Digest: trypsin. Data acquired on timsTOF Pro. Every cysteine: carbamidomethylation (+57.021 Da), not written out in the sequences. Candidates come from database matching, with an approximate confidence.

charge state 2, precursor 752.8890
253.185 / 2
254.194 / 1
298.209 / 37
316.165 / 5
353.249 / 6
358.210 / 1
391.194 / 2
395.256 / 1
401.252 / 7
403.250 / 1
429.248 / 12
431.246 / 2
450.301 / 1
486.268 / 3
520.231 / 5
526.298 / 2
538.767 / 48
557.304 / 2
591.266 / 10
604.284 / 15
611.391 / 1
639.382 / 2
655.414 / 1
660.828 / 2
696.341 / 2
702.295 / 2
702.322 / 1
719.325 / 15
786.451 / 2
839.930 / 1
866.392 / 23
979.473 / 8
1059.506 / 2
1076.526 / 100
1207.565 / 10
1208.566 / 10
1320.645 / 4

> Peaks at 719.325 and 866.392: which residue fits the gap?
Gap of 147.067 observed, consistent with residue mass 147.068 for phenylalanine (F).

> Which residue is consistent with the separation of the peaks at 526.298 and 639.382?
They sit 113.084 apart, and that matches leucine or isoleucine (L/I) (residue mass 113.084).

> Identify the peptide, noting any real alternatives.
IALMPLFQAETDR
Confidence in the match: very strong

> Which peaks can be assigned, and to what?
y9+ = 1076.53 | y9++ = 538.77 | b3+ = 298.21 | y7+ = 866.39 | y6+ = 719.33 | y10++ = 604.28 | b4+ = 429.25 | y10+ 13C = 1208.57 | y5+ = 591.27 | y10+ = 1207.57 | y8+ = 979.47 | a4+ = 401.25 | y4+ = 520.23 | int(ALM) = 316.17 | y11+ = 1320.65 | int(PLFQ) = 486.27 | int(PLFQA) = 557.30 | y11++ = 660.83 | y12++ = 696.34 | y9-NH3+ = 1059.51 | b5+ = 526.30 | y6-NH3+ = 702.30 | b7+ = 786.45 | b6+ = 639.38 | int(PLF) = 358.21 | a6+ = 611.39

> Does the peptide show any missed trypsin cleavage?
No site was missed.